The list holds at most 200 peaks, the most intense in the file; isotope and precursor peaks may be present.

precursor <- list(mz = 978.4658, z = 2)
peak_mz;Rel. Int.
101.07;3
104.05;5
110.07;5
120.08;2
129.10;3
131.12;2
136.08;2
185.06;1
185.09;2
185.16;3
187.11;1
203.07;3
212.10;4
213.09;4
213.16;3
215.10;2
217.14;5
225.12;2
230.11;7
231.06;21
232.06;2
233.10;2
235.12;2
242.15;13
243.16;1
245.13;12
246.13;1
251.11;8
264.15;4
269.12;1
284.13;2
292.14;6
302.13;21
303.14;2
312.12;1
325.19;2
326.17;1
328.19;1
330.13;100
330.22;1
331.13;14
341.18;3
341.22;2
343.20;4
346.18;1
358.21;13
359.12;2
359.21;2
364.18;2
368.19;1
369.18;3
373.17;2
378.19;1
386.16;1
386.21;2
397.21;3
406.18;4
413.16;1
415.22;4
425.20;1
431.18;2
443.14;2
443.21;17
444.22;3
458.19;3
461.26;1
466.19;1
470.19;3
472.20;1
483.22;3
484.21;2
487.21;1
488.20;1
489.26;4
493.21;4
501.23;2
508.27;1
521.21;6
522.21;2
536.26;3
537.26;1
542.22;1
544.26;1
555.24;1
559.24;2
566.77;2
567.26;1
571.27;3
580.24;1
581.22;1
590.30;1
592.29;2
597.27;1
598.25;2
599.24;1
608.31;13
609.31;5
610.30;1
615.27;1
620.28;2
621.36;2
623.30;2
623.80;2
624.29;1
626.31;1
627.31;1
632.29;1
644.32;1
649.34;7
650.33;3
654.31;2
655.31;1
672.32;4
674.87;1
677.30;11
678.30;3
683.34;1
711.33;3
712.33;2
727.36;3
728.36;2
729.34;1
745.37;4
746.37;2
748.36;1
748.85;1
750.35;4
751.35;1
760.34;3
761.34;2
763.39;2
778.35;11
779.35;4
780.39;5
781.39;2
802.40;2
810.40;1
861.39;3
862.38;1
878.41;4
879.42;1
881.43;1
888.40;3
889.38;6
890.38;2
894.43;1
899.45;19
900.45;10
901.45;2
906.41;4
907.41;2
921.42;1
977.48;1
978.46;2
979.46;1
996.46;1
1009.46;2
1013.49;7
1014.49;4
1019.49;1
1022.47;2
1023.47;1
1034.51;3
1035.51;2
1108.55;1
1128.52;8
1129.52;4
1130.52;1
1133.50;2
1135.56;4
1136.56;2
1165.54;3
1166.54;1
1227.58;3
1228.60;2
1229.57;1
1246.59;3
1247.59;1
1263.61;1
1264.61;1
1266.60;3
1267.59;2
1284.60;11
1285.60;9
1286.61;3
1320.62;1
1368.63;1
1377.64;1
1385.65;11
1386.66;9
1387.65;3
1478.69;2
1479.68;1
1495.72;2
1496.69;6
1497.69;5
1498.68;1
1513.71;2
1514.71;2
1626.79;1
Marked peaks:
y(2) 251.11
y(5) 608.31
y(6) 745.37
y(7) 802.40
y(8) 899.45
y(9) 1013.49
y(10) 1128.52
y(11) 1227.58
y(12) 1284.60
y(13) 1385.65
y(14) 1513.71
y(15) 1626.79
b(2) 231.06
b(3) 330.13
b(4) 443.21
b(5) 571.27
b(6) 672.32
b(7) 729.34
y(2)-H2O 233.10
y(3)-H2O 346.18
y(5)-H2O 590.30
y(6)-H2O 727.36
y(8)-H2O 881.43
y(9)-NH3 996.46
y(12)-H2O 1266.60
y(13)-NH3 1368.63
y(14)-NH3 1496.69
y(14)-H2O++ 748.36
b(3)-H2O 312.12
b(4)-H2O 425.20
b(6)-H2O 654.31
b(7)-H2O 711.33
b(8)-H2O 810.40
a(2) 203.07
a(3) 302.13
a(4) 415.22
a(6) 644.32
prec++ 978.46
internal VI-CO 185.16
internal DV-CO 187.11
internal NP 212.10
internal VI 213.16
internal DV 215.10
internal PF-CO 217.14
internal QT 230.11
internal HP 235.12
internal IQ 242.15
internal PF 245.13
internal NPG 269.12
internal PGH 292.14
internal IQT-H2O 325.19
internal DVI 328.19
internal IQT 343.20
internal PFI 358.21
internal TGVD 373.17
internal NPGH 406.18
internal PFIM 489.26
internal PGHPF 536.26
internal PGHPFI 649.34
immonium Q 101.07
immonium M 104.05
immonium H 110.07
immonium F 120.08
b(2) isotope 232.06
internal IQ isotope 243.16
internal PF isotope 246.13
a(3) isotope 303.14
b(3) isotope 331.13
internal PFI isotope 359.21
b(4) isotope 444.22
internal PGHPF isotope 537.26
y(5) isotope 609.31
b(6)-H2O isotope 655.31
b(7)-H2O isotope 712.33
y(6)-H2O isotope 728.36
y(6) isotope 746.37
y(14)-H2O++ isotope 748.85
y(8) isotope 900.45
y(8) 2nd isotope 901.45
y(9) isotope 1014.49
y(10) isotope 1129.52
y(10) 2nd isotope 1130.52
y(12)-H2O isotope 1267.59
y(12) isotope 1285.60
y(12) 2nd isotope 1286.61
y(13) isotope 1386.66
y(13) 2nd isotope 1387.65
y(14)-NH3 isotope 1497.69
y(14) isotope 1514.71
Candidates, best first:
  DDVIQTGVDNPGHPFIMT	high
PTMs: none | Precursor mass error: +3.9 ppm | Cleavages seen: 13 of 17 | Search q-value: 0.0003

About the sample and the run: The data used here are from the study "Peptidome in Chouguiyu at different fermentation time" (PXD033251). The sample originates from Siniperca chuatsi. Recorded for this sample: material: fermented fish (Chouguiyu); treatment: spontaneous fermentation; time: 8 days fermentation; extract: peptide extract (0.01 M HCl, ethanol deproteinised). The experiment did not involve protease digestion of the sample. The spectra come from Q Exactive HF, and fragmentation was by HCD.